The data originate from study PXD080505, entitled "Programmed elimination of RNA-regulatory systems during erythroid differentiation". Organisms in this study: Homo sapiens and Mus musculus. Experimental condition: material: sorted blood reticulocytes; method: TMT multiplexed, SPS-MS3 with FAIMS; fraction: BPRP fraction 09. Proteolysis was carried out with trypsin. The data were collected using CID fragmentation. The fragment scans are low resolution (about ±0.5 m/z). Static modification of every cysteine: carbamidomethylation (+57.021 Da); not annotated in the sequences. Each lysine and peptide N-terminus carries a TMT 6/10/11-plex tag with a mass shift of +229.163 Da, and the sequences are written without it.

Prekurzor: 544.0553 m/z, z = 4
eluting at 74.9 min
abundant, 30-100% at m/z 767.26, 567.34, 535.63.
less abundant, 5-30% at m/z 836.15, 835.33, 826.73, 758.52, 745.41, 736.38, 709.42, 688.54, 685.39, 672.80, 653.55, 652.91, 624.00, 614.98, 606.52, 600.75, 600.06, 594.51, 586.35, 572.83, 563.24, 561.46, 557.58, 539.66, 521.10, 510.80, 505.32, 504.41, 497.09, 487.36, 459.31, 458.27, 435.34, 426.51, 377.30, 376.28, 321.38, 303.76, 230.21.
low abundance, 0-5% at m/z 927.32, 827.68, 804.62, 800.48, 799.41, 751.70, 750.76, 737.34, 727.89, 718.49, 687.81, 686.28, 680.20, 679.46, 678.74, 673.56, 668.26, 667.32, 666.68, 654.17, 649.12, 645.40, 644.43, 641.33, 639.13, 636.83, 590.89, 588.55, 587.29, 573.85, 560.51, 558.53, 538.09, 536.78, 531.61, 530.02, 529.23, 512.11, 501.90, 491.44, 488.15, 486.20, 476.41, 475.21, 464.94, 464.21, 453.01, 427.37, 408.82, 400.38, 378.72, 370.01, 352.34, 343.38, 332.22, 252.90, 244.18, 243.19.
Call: IDQVNQLLELDHQK with a sodium ion in place of a proton (+21.982 Da); the site is not settled, probability 90%
Annotated peaks: 321.38 y(3)^2+ | 376.28 y(1) | 377.30 y(1) 13C | 458.27 b(2) | 459.31 b(2) 13C | 487.36 y(2)-17 | 504.41 y(2) | 505.32 y(2) 13C | 567.34 y(7)^2+ | 572.83 y(12)^3+ | 586.35 b(3) | 587.29 b(3) 13C | 624.00 y(8)^2+ | 641.33 y(3) | 652.91 b(9)^2+ | 685.39 b(4) | 686.28 b(4) 13C | 736.38 y(10)-17^2+ or y(10)-18^2+ | 767.26 b(11)^2+ | 799.41 b(5) | 800.48 b(5) 13C